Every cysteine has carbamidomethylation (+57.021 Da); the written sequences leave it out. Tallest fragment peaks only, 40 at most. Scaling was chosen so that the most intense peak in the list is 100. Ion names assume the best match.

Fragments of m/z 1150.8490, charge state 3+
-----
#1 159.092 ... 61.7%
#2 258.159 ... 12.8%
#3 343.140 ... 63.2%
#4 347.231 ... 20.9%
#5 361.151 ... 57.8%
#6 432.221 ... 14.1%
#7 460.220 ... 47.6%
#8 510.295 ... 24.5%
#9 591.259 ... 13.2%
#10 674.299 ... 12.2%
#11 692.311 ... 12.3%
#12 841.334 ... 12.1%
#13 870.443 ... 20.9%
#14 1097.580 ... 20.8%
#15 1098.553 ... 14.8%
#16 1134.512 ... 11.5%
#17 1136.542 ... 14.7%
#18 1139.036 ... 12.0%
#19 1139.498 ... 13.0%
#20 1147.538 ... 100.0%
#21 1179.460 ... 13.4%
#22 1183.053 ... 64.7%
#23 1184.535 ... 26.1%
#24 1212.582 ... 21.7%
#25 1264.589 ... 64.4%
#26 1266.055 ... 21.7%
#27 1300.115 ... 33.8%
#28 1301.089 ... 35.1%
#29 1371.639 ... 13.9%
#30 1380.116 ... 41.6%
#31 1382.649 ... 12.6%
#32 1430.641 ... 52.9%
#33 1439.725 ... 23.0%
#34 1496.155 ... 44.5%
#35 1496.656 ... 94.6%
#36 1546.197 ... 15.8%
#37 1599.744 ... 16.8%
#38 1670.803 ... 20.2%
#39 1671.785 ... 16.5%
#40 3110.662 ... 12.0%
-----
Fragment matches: nothing assigned
First choice: no confident match
Precursor neutral mass: 3449.525 Da

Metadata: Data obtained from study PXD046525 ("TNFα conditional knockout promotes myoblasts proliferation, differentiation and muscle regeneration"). Sample organism: Mus musculus. enzyme=trypsin. Spectra from Orbitrap Exploris 480, fragmentation method HCD.